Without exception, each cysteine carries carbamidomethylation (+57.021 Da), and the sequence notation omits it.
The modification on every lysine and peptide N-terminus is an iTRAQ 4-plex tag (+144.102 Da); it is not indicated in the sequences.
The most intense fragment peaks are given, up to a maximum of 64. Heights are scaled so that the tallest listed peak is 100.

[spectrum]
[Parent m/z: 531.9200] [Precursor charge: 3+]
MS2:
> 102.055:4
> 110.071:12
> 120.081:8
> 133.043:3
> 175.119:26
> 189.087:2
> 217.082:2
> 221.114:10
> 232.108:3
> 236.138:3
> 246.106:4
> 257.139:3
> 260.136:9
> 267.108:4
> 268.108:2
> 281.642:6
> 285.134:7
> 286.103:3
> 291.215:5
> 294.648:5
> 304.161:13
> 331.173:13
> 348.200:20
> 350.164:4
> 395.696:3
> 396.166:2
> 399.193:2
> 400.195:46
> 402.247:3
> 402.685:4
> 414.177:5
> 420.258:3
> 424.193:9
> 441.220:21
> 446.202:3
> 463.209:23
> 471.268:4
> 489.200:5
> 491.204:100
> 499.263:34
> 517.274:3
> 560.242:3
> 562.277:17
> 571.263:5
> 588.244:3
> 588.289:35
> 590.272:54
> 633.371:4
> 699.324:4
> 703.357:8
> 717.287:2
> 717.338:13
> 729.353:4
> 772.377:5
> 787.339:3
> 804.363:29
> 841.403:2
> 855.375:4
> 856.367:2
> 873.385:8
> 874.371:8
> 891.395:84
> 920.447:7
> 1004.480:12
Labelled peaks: 102.055 is imm. E, 110.071 is imm. H, 120.081 is imm. F, 133.043 is imm. C(cam), 175.119 is y1, 189.087 is internal-SE-CO, 217.082 is internal-SE, 221.114 is y3(2+), 257.139 is internal-FH-CO, 260.136 is b1, 267.108 is internal-HE, 285.134 is internal-FH, 294.648 is y4(2+), 304.161 is y2, 331.173 is b2, 350.164 is y5-H2O(2+), 396.166 is internal-EFH-H2O, 402.685 is y6(2+), 414.177 is internal-EFH, 424.193 is y3-NH3, 441.220 is y3, 446.202 is y7(2+), 463.209 is a3, 491.204 is b3, 562.277 is a4, 571.263 is y4-NH3, 588.289 is y4, 590.272 is b4, 699.324 is y5-H2O, 703.357 is b5, 717.338 is y5, 772.377 is b6-H2O, 787.339 is y6-NH3, 804.363 is y6, 873.385 is y7-H2O, 874.371 is y7-NH3, 891.395 is y7, 1004.480 is y8
Plausible peptides:
#1 DACVISSEFHER: 0.99
Calculated mass: 1592.7375 Da | Bond coverage: 11 of 11 | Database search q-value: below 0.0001 | Organism: Mus musculus | Order not shown by the fragments: none

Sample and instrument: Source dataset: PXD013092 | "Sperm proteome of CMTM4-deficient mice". Source organism: Mus musculus. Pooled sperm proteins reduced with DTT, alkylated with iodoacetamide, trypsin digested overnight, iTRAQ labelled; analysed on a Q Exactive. Conditions of this sample: material: sperm; itraq mix: Cmtm4 knockout and wild type. The protein sample was treated with trypsin for digestion. Note that the instrument was Q Exactive.